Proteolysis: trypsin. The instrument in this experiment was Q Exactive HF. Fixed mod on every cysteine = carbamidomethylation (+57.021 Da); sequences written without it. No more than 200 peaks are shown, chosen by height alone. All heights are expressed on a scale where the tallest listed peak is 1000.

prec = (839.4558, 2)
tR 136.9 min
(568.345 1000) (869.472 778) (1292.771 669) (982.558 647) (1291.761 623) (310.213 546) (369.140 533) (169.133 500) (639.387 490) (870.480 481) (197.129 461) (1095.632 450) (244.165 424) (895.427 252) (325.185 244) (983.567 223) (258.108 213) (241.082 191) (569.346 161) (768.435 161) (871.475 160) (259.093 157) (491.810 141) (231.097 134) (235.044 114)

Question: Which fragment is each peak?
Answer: y2 +PK at 244.165 | y5 +PLN at 568.345 | y6 +A at 639.387 | y8 +TE at 869.472 | y9 +L at 982.558 | y10 +L at 1095.632 | y12 +PV at 1291.761 | b2 +EE at 259.093 | b2-H2O at 241.082 | b3-H2O at 369.140 | a2 at 231.097 | int. PV-CO at 169.133 | int. PV at 197.129 | int. EQ at 258.108 | int. PVL at 310.213 | int. QPV at 325.185 | y5 iso1 at 569.346 | y8 iso1 at 870.480 | y9 iso1 at 983.567 | y12 iso1 at 1292.771

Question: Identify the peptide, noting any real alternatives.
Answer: {"EEQPVLLTEAPLNPK": "99%"}

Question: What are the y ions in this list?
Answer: y2, y5, y6, y8, y9, y10 and y12.